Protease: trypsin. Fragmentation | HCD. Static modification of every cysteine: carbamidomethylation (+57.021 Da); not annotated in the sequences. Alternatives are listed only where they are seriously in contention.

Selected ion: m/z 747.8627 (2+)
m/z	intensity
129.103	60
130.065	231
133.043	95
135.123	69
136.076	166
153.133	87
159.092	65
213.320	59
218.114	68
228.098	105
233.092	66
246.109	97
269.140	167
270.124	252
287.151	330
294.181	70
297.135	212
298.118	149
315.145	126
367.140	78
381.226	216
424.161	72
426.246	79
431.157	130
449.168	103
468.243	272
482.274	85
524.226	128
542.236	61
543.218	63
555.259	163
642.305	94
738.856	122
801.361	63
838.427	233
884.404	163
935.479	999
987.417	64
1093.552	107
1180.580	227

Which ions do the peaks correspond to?
153.133: y1 +K(+6.02)
381.226: y3 +PM
482.274: y4 +T
642.305: y5 +C
838.427: y7 +PV
935.479: y8 +P
468.243: y8^2
1093.552: y10 +GT
1180.580: y11 +S
315.145: b2 +QW
135.123: y1-18
297.135: b2-18
298.118: b2-17
542.236: b5-18
543.218: b5-17
287.151: a2
738.856: precursor-18^2
228.098: internal SGT-18
246.109: internal SGT
294.181: internal PPV
555.259: internal PPVCT
133.043: Imm-C(cam)
159.092: Imm-W

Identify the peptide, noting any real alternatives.
QWSGTPPVCTPMK(+6.02)
Confidence: 99%

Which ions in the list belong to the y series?
y1, y3, y4, y5, y7, y8, y10 and y11.